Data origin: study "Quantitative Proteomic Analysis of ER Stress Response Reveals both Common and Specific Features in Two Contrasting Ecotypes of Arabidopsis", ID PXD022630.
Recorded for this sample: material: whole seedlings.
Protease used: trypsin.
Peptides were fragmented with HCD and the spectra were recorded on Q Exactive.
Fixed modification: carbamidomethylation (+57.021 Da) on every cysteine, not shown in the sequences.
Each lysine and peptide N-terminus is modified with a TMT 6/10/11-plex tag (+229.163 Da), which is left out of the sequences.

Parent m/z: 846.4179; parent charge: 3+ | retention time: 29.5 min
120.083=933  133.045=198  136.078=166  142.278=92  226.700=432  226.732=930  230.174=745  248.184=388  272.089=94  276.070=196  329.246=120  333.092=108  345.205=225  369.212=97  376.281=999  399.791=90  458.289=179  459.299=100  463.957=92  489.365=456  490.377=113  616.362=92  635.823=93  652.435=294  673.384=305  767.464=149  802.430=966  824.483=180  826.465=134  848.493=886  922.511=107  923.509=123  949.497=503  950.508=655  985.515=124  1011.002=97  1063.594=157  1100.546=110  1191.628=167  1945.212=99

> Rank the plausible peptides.
1) VESQEFIESCDCGDYLK 99%

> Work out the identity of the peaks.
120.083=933 [F immonium]  133.045=198 [C(cam) immonium]  136.078=166 [Y immonium]  142.278=92 [n/a]  226.700=432 [n/a]  226.732=930 [n/a]  230.174=745 [whole tag]  248.184=388 [n/a]  272.089=94 [n/a]  276.070=196 [CD internal]  329.246=120 [b_1]  333.092=108 [DCG internal]  345.205=225 [n/a]  369.212=97 [n/a]  376.281=999 [y_1]  399.791=90 [n/a]  458.289=179 [b_2]  459.299=100 [b_2 13C]  463.957=92 [n/a]  489.365=456 [y_2]  490.377=113 [y_2 13C]  616.362=92 [n/a]  635.823=93 [n/a]  652.435=294 [y_3]  673.384=305 [b_4]  767.464=149 [y_4]  802.430=966 [b_5]  824.483=180 [y_5]  826.465=134 [n/a]  848.493=886 [n/a]  922.511=107 [n/a]  923.509=123 [n/a]  949.497=503 [b_6]  950.508=655 [n/a]  985.515=124 [n/a]  1011.002=97 [n/a]  1063.594=157 [n/a]  1100.546=110 [n/a]  1191.628=167 [b_8]  1945.212=99 [n/a]

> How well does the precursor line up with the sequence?
The computed m/z is 846.4029; the error is therefore +17.8 ppm.

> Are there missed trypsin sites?
No, none.